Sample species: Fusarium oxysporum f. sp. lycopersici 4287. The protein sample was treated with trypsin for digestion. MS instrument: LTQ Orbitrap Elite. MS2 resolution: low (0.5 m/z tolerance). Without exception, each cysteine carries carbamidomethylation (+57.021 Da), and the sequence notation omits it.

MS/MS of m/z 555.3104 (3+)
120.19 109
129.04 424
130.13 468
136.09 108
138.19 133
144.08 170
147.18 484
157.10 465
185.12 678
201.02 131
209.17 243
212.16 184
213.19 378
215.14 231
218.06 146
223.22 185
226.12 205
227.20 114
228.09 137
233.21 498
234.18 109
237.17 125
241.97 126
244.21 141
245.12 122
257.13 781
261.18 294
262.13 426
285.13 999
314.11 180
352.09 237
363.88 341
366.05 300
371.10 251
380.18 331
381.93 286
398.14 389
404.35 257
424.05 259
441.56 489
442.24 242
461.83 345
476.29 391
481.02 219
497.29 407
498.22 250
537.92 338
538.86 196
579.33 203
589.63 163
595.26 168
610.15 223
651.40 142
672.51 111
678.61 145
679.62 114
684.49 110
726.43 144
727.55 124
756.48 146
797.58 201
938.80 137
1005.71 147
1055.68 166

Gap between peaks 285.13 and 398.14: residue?
The residue matching the gap of 113.01 is leucine or isoleucine (L/I), residue mass 113.08.

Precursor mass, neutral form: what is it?
It is 1662.909 Da, since (m/z − 1.00728) × 3 gives that value.

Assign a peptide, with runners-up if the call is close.
HFIVIEQAHLTIDK, 0.99

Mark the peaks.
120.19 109 F immonium
129.04 424 y1-H2O
130.13 468 y1-NH3
136.09 108 none
138.19 133 none
144.08 170 none
147.18 484 y1
157.10 465 none
185.12 678 none
201.02 131 none
209.17 243 none
212.16 184 none
213.19 378 none
215.14 231 none
218.06 146 none
223.22 185 none
226.12 205 none
227.20 114 none
228.09 137 none
233.21 498 none
234.18 109 none
237.17 125 none
241.97 126 none
244.21 141 none
245.12 122 none
257.13 781 a2
261.18 294 none
262.13 426 y2
285.13 999 b2
314.11 180 none
352.09 237 none
363.88 341 y6++
366.05 300 none
371.10 251 none
380.18 331 b3-H2O
381.93 286 none
398.14 389 b3
404.35 257 none
424.05 259 none
441.56 489 none
442.24 242 none
461.83 345 none
476.29 391 y4
481.02 219 none
497.29 407 b4
498.22 250 none
537.92 338 none
538.86 196 none
579.33 203 none
589.63 163 none
595.26 168 none
610.15 223 none
651.40 142 none
672.51 111 none
678.61 145 none
679.62 114 none
684.49 110 none
726.43 144 y6
727.55 124 none
756.48 146 none
797.58 201 y7
938.80 137 none
1005.71 147 none
1055.68 166 none

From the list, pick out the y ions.
y1, y2, y4, y6 and y7.

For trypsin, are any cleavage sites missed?
Count: 0.

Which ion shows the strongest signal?
What appears at m/z 285.13 is b2, namely the first 2 residues (HF), charge 1+.